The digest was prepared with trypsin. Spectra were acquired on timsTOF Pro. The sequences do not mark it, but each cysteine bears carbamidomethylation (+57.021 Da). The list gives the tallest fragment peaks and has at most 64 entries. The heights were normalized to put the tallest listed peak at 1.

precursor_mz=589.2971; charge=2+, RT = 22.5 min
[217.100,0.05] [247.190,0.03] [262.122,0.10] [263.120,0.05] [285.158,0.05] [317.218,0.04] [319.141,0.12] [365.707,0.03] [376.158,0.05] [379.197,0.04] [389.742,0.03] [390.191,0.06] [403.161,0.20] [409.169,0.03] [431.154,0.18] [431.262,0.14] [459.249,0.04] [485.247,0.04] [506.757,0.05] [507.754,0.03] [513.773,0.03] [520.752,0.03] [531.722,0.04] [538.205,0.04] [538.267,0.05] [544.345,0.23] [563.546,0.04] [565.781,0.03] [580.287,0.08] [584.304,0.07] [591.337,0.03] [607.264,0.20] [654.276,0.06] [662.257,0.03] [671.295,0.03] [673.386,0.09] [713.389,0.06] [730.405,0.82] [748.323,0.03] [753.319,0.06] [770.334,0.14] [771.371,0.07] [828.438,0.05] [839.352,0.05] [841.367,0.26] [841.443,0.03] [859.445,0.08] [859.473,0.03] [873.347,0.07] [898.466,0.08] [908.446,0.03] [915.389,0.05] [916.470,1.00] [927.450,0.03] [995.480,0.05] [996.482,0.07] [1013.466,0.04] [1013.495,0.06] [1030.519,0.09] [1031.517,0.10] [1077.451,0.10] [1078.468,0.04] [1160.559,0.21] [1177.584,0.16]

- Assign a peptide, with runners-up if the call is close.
  1. FNGEGEINAVK (0.99)

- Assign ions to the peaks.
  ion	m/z
b2	262.122
internal-NAV	285.158
y3	317.218
b3	319.141
y7²⁺	365.707
b4-NH3	431.154
y4	431.262
y10-H2O²⁺	506.757
y5	544.345
prec-H2O²⁺	580.287
y6	673.386
y7-NH3	713.389
y7	730.405
y8-H2O	841.443
y8	859.445
y9-H2O	898.466
b9-NH3	915.389
y9	916.470
b10-H2O	1013.466
y10-NH3	1013.495
y10	1030.519
y10+i	1031.517
prec	1177.584